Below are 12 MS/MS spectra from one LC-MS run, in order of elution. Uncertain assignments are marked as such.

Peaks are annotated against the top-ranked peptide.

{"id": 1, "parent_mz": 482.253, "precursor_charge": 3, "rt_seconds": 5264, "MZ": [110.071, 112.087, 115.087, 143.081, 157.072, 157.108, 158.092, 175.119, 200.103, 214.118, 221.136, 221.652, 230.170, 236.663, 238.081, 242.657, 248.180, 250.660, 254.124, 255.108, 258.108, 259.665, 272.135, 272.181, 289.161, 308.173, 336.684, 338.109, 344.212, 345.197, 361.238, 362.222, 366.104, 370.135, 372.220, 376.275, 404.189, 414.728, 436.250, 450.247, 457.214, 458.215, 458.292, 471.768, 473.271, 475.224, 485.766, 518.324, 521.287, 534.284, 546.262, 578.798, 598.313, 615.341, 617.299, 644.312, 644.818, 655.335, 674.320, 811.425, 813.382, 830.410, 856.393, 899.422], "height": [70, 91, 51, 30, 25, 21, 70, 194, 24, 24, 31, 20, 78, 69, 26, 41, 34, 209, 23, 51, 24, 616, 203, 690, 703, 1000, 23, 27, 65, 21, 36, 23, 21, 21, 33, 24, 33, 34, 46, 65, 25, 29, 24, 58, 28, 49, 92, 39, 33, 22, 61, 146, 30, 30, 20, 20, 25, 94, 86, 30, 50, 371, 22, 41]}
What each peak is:
y1 +R 175.12
y2 +N 289.16
y3 +D 404.19
y4 +A 475.22
y5 +A 546.26
y6 +A 617.30
y7 +G 674.32
y9 +GV 830.41
b1 +[+229.1629]-N 344.21
b2^2 +R 250.66
b3 +N[+0.9840] 615.34
b3^2 308.17
b4^2 +G 336.68
b6^2 +VG 414.73
b7^2 +A 450.25
b8^2 +A 485.77
b9^2 +A 521.29
b10^2 +D 578.80
y1-H2O 157.11
y1-NH3 158.09
y2-NH3 272.14
y4-H2O 457.21
y9-NH3 813.38
b3-NH3 598.31
b4-NH3 655.34
b6-NH3 811.43
AA-CO internal 115.09
AA internal 143.08
GAA internal 200.10
GVG internal 214.12
AAD internal 258.11
R-NH3 immonium 112.09
whole tag 230.17
Assignment: [+229.1629]-NRN[+0.9840]GVGAAADNR
Certainty: very strong
Also possible: n/a

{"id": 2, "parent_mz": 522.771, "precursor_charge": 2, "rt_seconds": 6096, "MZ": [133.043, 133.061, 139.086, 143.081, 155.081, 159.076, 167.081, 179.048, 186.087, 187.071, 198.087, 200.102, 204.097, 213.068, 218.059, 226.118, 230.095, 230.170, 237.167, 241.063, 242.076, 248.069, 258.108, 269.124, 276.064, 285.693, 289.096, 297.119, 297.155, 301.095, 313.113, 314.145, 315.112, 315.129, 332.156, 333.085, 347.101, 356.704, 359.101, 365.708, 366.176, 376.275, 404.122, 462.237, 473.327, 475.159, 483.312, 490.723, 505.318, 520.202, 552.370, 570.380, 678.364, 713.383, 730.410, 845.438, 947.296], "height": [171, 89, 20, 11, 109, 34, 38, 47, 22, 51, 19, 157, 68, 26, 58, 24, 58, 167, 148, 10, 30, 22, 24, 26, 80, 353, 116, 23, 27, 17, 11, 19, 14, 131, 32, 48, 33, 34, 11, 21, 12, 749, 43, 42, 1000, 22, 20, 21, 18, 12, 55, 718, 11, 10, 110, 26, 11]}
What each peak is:
y1 +K[+229.1629] 376.28
y2 +P 473.33
y3 +P 570.38
y4 +C[+57.0215] 730.41
y4^2 365.71
y5 +D 845.44
b3 +GAA 200.10
b4 +D 315.13
b5 +C[+57.0215] 475.16
y3-H2O 552.37
y4-NH3 713.38
b4-H2O 297.12
AA internal 143.08
AD-CO internal 159.08
AD internal 187.07
DC[+57.0215]-CO internal 248.07
AAD internal 258.11
DC[+57.0215] internal 276.06
ADC[+57.0215] internal 347.10
C(cam) immonium 133.04
whole tag 230.17
Assignment: GAADC[+57.0215]PPK[+229.1629]
Certainty: very strong
Also possible: n/a

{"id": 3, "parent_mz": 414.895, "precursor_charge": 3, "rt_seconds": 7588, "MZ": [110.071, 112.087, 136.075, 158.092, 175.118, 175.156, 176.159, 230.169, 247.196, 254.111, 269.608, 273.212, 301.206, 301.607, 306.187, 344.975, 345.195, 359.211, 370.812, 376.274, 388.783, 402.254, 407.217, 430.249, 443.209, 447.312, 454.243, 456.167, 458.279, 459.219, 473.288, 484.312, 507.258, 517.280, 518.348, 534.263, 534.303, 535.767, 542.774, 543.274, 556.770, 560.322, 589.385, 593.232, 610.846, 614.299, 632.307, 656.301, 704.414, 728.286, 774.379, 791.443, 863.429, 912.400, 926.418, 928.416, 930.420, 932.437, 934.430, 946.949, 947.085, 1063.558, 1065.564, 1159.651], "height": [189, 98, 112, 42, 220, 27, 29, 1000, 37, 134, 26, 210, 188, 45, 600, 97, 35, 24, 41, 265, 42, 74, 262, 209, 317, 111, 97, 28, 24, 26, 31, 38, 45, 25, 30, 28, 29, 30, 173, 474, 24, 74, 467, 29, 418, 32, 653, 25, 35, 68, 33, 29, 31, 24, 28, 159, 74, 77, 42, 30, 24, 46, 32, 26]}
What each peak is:
y1 +K[+229.1629] 376.27
y2 +A 447.31
y3 +A 518.35
y4 +A 589.39
y6^2 +SD[+21.9819] 407.22
b1 +[+229.1629]-A 301.21
b2 +E 430.25
b3 +S 517.28
a1 273.21
a2 402.25
whole tag 230.17
Assignment: [+229.1629]-AESDAAAK[+229.1629] with a sodium ion in place of a proton (+21.982 Da) (unlocalised)
Certainty: strong
Also possible: n/a

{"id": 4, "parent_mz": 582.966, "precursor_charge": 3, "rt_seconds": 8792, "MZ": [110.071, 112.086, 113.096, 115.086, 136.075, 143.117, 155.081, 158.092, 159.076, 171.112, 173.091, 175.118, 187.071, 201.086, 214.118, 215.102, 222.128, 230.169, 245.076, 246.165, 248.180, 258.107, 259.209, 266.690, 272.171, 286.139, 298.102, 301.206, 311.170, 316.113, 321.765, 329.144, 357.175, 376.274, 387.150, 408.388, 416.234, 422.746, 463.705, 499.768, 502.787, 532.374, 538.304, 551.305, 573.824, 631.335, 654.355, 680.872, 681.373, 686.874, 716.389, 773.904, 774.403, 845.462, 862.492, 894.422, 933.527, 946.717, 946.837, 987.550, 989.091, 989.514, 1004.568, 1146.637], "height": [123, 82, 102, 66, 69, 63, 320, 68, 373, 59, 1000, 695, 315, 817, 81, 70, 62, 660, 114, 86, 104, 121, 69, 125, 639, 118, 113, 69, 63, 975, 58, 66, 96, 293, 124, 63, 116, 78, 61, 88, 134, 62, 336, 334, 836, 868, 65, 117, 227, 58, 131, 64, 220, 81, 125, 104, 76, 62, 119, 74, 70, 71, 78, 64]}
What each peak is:
y1 +R 175.12
y2 +K[+229.1629] 532.37
y2^2 266.69
y5 +SNE 862.49
y6 +A 933.53
y7 +A 1004.57
y7^2 502.79
y8^2 +A 538.30
y9 +A 1146.64
y9^2 573.82
y10^2 +D 631.34
y11^2 +V 680.87
y12^2 +A 716.39
y13^2 +D 773.90
b2 +AE 201.09
b3 +D 316.11
b4 +A 387.15
y1-NH3 158.09
y5-NH3 845.46
y5-H2O^2 422.75
b3-H2O 298.10
a2 173.09
AV-CO internal 143.12
AS internal 159.08
AV internal 171.11
DA internal 187.07
AAA internal 214.12
VD internal 215.10
ED internal 245.08
DAA internal 258.11
DAV internal 286.14
DAAA internal 329.14
AVDA internal 357.18
R-NH3 immonium 112.09
whole tag 230.17
Assignment: AEDAVDAAAASNEK[+229.1629]R
Certainty: very strong
Also possible: n/a

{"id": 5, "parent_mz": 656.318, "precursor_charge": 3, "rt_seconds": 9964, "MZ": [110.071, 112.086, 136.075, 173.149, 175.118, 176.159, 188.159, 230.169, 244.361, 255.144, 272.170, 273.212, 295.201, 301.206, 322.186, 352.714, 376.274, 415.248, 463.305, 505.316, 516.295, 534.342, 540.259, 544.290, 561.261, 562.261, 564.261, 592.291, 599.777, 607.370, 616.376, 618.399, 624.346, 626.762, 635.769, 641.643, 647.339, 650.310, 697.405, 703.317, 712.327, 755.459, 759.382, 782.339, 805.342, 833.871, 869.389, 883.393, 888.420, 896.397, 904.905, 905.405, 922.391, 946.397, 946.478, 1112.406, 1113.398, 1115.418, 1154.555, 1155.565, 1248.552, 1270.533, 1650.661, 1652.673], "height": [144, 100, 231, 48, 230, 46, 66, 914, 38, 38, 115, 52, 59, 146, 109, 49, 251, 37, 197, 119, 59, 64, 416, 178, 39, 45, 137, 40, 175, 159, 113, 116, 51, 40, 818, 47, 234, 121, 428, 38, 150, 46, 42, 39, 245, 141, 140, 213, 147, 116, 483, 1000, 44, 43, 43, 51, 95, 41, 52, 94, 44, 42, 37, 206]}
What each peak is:
y1 +K[+229.1629] 376.27
y2 +S 463.31
y3 +A 534.34
y4 +Y 697.41
y8^2 540.26
y11^2 +QSE 712.33
y13^2 +NE 833.87
b1 +[+229.1629]-A 301.21
b2 +N 415.25
b3 +E 544.29
b5 +QS 759.38
b6 +E 888.42
b10 1270.53
y11-H2O^2 703.32
a1 273.21
a3 516.30
precursor-H2O^3 650.31
Y immonium 136.08
whole tag 230.17
Assignment: [+229.1629]-ANEQSESGTDYASK[+229.1629] with a sodium ion in place of a proton (+21.982 Da); the site is not settled
Certainty: strong
Also possible: n/a

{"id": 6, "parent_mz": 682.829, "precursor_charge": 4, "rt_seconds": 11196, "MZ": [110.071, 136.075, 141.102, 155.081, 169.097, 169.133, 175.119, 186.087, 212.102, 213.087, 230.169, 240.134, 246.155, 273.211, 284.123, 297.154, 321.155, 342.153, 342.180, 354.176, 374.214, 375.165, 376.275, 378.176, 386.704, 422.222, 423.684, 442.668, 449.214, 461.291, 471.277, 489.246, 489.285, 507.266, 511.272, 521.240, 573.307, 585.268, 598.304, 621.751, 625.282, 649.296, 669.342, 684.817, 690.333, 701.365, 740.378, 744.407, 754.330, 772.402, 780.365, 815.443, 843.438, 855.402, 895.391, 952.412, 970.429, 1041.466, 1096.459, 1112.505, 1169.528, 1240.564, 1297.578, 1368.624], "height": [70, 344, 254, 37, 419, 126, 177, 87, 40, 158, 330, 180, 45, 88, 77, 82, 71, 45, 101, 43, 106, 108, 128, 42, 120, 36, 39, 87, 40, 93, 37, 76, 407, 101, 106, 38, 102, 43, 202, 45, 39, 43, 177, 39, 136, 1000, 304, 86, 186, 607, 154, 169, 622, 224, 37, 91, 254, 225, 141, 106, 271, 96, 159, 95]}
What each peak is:
y1 +R 175.12
y2 +A 246.16
y3 +Q 374.21
y4 +H 511.27
y5 +S 598.30
y6 +A 669.34
y7 +A 740.38
y8 +D 855.40
y9 +D 970.43
y10 +A 1041.47
y10^2 521.24
y11 +A 1112.51
y12 +G 1169.53
y12^2 585.27
y13 +A 1240.56
y14 +G 1297.58
y14^2 649.30
y15 +A 1368.62
y15^2 684.82
b3 +[+229.1629]-TGT 489.29
b5 +PD 701.37
b6 +A 772.40
b7 +A 843.44
y9-H2O 952.41
b3-H2O 471.28
a3 461.29
a6 744.41
a7 815.44
AP-CO internal 141.10
AP internal 169.10
AGG internal 186.09
PD internal 213.09
AAP internal 240.13
PDA internal 284.12
PAAG internal 297.15
PAAGG internal 354.18
H immonium 110.07
Y immonium 136.08
whole tag 230.17
Assignment: [+229.1629]-TGTPDAAPAAGGYAGAGAADDAASHQAR with an M+1 precursor
Certainty: very strong
Also possible: n/a

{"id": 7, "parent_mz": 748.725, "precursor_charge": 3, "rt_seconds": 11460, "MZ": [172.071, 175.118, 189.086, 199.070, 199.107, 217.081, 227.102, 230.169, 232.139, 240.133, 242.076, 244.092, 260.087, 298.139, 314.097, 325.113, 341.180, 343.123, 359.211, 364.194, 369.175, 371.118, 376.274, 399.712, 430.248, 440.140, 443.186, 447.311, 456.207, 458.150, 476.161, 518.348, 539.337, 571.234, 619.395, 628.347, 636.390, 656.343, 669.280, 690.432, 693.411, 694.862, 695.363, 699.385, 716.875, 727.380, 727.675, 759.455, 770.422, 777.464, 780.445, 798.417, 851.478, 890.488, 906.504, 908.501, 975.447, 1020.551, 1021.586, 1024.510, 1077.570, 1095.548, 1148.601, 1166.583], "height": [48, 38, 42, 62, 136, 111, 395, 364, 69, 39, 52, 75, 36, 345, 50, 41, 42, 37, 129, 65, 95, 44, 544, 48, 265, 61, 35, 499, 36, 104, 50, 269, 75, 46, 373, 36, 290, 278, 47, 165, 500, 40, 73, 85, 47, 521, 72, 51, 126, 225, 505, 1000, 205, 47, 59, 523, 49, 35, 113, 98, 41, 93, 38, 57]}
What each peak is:
y1 +K[+229.1629] 376.27
y2 +A 447.31
y3 +A 518.35
y4 +T 619.40
y5 +A 690.43
y6 +S 777.46
y7 +E 906.50
y8 +N 1020.55
y9 +G 1077.57
y10 +A 1148.60
b1 +[+229.1629]-E 359.21
b2 +A 430.25
b4 +PE 656.34
b5 +A 727.38
b6 +A 798.42
b8 +PE 1024.51
b9 +A 1095.55
b10 +A 1166.58
y6-H2O 759.46
a4 628.35
a5 699.39
a6 770.42
GN internal 172.07
ES-CO internal 189.09
ES-H2O internal 199.07
PE-CO internal 199.11
ES internal 217.08
PE internal 227.10
AAP internal 240.13
NE internal 244.09
APE internal 298.14
APEA internal 369.18
whole tag 230.17
Assignment: [+229.1629]-EAPEAAPEAAGNESATAAK[+229.1629] with an M+1 precursor
Certainty: very strong
Also possible: n/a

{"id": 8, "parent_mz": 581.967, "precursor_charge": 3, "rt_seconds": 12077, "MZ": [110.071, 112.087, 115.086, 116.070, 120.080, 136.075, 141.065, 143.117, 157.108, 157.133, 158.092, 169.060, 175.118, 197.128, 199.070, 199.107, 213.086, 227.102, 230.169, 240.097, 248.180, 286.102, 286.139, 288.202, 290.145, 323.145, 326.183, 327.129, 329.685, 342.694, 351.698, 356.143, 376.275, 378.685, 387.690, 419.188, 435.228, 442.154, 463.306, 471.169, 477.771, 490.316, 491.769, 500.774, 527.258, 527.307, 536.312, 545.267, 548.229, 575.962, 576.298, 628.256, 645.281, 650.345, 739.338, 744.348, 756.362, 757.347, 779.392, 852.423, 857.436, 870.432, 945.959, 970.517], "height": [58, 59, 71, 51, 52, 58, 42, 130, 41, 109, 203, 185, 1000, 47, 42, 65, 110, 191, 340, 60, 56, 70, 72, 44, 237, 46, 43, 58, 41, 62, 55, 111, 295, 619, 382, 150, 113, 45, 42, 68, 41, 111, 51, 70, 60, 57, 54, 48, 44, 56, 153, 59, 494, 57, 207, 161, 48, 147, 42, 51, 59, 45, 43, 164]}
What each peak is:
y1 +R 175.12
y2 +D 290.15
y3 +E 419.19
y4 +E 548.23
y5 +P 645.28
y5^2 323.15
y6 +V 744.35
y7 +I 857.44
y8 +I 970.52
b4^2 387.69
b6^2 +II 500.77
y1-H2O 157.11
y1-NH3 158.09
y5-NH3 628.26
b4-H2O 756.36
b4-NH3 757.35
b4-H2O^2 378.69
b5-NH3 870.43
b5-H2O^2 435.23
b6-H2O^2 491.77
precursor-H2O^3 575.96
VP internal 197.13
PE-CO internal 199.11
PE internal 227.10
PEE internal 356.14
PEED internal 471.17
R-NH3 immonium 112.09
whole tag 230.17
Assignment: [+229.1629]-C[+57.0215]RP[+15.9949]DIIVPEEDR
Certainty: weak
Also possible: n/a

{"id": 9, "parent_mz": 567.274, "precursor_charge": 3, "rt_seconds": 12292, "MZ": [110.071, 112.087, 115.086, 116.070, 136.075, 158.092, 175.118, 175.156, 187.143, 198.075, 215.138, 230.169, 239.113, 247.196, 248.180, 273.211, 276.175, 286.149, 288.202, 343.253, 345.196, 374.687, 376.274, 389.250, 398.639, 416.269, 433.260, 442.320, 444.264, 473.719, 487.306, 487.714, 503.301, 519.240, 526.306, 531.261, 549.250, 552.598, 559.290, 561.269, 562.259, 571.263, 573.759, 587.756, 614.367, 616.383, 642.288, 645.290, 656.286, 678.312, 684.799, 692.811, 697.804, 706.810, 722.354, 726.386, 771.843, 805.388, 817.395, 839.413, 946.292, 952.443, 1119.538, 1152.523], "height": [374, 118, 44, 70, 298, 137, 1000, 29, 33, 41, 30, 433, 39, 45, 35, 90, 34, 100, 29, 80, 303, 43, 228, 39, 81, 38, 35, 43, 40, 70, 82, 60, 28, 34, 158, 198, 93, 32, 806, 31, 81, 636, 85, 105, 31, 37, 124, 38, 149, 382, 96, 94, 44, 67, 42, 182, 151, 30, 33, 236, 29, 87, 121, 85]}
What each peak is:
y1 +R 175.12
y2 +I 288.20
y3 +T 389.25
y4 +H 526.31
y6 +AE 726.39
y9^2 +YTE[+21.9819] 571.26
y11^2 +VD 678.31
b1 +[+229.1629]-D 345.20
b2 +V 444.26
b3 +D 559.29
b4 +Y 722.35
b9^2 656.29
b10^2 +T 706.81
y1-NH3 158.09
y9-H2O^2 562.26
b5-H2O 805.39
b10-H2O^2 697.80
a2 416.27
precursor-H2O^3 561.27
TI-CO internal 187.14
TI internal 215.14
HT internal 239.11
H immonium 110.07
R-NH3 immonium 112.09
Y immonium 136.08
whole tag 230.17
Assignment: [+229.1629]-DVDYTEAEHTIR, carrying a sodium ion in place of a proton (+21.982 Da) at an undetermined site
Certainty: strong
Also possible: n/a

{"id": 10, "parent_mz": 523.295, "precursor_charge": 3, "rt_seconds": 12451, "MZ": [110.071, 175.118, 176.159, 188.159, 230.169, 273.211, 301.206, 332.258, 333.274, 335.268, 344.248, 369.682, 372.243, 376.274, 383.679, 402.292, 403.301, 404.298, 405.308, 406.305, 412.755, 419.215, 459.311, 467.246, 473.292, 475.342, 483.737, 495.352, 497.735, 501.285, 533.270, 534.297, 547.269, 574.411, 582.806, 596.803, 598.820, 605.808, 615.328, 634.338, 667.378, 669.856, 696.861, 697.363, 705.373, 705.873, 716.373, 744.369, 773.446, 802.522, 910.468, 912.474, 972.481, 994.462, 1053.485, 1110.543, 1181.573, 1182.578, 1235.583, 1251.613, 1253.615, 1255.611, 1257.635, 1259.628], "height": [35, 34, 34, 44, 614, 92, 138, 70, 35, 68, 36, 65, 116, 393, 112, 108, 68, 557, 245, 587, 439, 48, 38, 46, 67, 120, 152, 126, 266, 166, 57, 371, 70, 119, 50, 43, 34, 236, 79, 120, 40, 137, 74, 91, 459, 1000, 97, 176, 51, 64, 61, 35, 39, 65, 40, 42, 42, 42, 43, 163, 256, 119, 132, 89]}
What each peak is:
y1 +K[+229.1629] 376.27
y2 +V 475.34
y3 +V 574.41
y5 +VE 802.52
y8^2 +GGE[+21.9819] 534.30
y9^2 +E 598.82
y10^2 +A 634.34
b1 +[+229.1629]-A 301.21
b2 +A 372.24
b3 +E 501.29
b5 +GG 615.33
b8 +E[+21.9819]VE 994.46
a1 273.21
a2 344.25
a3 473.29
whole tag 230.17
Assignment: [+229.1629]-AAEGGEVEVVK[+229.1629] plus a sodium ion in place of a proton (+21.982 Da), site not determined
Certainty: strong
Also possible: n/a

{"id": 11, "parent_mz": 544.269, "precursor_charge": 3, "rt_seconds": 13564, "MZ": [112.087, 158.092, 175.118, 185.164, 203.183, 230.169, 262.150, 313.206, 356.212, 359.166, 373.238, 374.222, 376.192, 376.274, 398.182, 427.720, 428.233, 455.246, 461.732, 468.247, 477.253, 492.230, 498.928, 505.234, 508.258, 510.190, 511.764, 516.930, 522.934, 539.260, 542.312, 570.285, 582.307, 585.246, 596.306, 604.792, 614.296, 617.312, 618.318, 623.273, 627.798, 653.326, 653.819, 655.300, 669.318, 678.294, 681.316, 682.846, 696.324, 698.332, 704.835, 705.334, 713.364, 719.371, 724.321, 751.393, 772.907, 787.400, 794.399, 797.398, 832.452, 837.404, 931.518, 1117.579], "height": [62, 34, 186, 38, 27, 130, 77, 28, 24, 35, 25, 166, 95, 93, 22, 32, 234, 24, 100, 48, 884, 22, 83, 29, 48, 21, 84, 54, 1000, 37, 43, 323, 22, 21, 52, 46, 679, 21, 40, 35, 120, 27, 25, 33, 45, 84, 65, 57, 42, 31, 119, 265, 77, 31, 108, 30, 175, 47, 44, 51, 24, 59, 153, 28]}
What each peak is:
y1 +R 175.12
y2 +S 262.15
y3 +N 376.19
y4 +E 505.23
y5 +I 618.32
y6 +T 719.37
y7 +L 832.45
y8 +V 931.52
y10^2 +AD[+21.9819] 570.29
y11^2 +D 627.80
b2 +[+229.1629]-M[+15.9949]D 492.23
y1-NH3 158.09
y3-NH3 359.17
b2-CH4SO 428.23
precursor-CH4SO^3 522.93
R-NH3 immonium 112.09
whole tag 230.17
Assignment: [+229.1629]-M[+15.9949]DADVLTIENSR plus a sodium ion in place of a proton (+21.982 Da), site not determined
Certainty: strong
Also possible: n/a

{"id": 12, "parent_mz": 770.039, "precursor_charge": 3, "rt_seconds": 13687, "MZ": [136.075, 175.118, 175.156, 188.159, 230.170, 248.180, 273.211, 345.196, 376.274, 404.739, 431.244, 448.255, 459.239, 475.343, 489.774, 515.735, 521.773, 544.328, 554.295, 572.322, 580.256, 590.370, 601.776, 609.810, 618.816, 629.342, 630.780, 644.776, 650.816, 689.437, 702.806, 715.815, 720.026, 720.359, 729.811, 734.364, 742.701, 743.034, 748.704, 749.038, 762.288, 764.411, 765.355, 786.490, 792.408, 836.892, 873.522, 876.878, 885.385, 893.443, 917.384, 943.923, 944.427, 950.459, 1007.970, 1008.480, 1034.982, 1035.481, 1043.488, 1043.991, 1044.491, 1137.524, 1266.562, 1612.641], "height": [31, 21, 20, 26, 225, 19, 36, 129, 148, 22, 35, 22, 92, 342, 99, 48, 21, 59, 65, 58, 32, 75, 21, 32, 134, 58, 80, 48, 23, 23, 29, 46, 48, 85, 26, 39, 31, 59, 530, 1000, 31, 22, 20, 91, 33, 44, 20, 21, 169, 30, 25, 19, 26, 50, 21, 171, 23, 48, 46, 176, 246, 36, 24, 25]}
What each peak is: no assignments
Assignment: none found

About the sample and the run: The sample analysed here came from Chlamydomonas reinhardtii. Proteins were proteolysed with trypsin. Fragmentation used: HCD.